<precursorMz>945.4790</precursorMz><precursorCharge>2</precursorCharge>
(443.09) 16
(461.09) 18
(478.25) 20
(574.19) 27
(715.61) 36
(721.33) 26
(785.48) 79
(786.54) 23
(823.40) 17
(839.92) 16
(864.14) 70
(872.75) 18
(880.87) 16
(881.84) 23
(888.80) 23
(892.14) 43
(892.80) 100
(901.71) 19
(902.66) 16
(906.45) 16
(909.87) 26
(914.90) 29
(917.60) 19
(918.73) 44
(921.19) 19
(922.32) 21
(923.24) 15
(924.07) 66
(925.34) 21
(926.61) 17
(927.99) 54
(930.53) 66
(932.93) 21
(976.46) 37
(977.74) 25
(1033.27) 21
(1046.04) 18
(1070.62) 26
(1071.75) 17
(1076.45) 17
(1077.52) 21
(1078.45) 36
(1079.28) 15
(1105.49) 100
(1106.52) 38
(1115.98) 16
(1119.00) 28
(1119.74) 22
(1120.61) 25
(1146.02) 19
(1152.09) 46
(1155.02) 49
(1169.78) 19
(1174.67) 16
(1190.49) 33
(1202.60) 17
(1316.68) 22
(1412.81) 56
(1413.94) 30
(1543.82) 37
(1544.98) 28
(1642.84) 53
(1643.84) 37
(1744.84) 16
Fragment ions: 478.25 [y4], 785.48 [y7 +PPI], 1070.62 [y9 +RE], 1169.78 [y10 +V], 1316.68 [y11 +F], 715.61 [y12 2+ +L], 461.09 [b4], 574.19 [b5 +L], 721.33 [b6 +F], 976.46 [b8 +VR], 1105.49 [b9 +E], 1202.60 [b10 +P], 1412.81 [b12 +PI], 1543.82 [b13 +M], 1642.84 [b14 +V], 443.09 [b4-H2O], 1077.52 [a9], 786.54 [y7 13C], 1071.75 [y9 13C], 1106.52 [b9 13C], 1413.94 [b12 13C], 1544.98 [b13 13C], 1643.84 [b14 13C]
Ranked matches:
#1 C(pyrocam)STELFVREPPIMVTK - 70%
#2 other - 30%
Neutral mass: 1888.943 Da

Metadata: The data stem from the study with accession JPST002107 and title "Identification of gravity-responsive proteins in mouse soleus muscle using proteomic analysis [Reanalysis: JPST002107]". Sample origin: Mus musculus. Sample conditions: strain: C57BL/6J; material: soleus muscle; treatment: hindlimb unloading. enzyme=trypsin. The data come from LTQ Orbitrap Elite. MS2 resolution: low (0.5 m/z tolerance).